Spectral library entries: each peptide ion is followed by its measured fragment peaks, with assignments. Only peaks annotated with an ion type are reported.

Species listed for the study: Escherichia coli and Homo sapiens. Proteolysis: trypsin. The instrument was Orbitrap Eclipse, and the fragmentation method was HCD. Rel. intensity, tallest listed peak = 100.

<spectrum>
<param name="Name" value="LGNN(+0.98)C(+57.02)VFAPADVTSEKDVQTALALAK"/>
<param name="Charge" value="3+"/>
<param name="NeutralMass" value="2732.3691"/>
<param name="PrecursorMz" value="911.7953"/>
<m_z>120.080 129.102 147.112 169.097 171.112 201.123 218.149 228.134 240.134 284.124 285.155 331.233 383.192 400.181 402.271 787.441 844.956 906.123 914.568 929.001 964.519 1029.586 1038.052 1087.588 1088.087 1167.605 1168.106 1225.115 1373.757 1474.799</m_z>
<intensity>18 29 14 10 16 14 14 12 15 26 13 18 12 16 13 13 11 10 12 100 66 15 79 31 56 17 27 15 16 20</intensity>
<assignment>"immonium F" "y1-H2O+" "y1+" "internal AP" "b2+" "y2-NH3+" "y2+" "internal VQ" "internal APA" "internal PAD" "b3+" "y3+" "internal PADV" "b4+" "y4+" "y15++" "y16++" "parent-NH3+++" "y9+" "y18++" "y19++" "y10+" "y20++" "y21++" "y21++ isotope" "y22++" "y22++ isotope" "y23++" "y13+" "y14+"</assignment>
</spectrum>
Est. probability: 0.98

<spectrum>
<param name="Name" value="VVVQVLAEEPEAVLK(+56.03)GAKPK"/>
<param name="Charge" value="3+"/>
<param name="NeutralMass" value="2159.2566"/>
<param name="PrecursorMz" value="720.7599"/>
<m_z>129.102 147.113 171.149 199.144 244.166 284.197 298.213 327.203 426.271 500.319 525.340 597.366 684.440 726.409 761.928 797.524 818.470 868.004 1193.723 1322.764 1451.807</m_z>
<intensity>43 25 63 86 34 36 20 38 33 22 15 41 18 17 42 24 54 36 100 20 16</intensity>
<assignment>"y1-H2O+" "y1+" "a2+" "b2+" "y2+" "internal VLA" "b3+" "internal VVQ" "b4+" "y5+" "b5+" "y11++" "y6+" "y13++" "y14++" "y7+" "y15++" "y16++" "y11+" "y12+" "y13+"</assignment>
</spectrum>
Est. probability: 0.85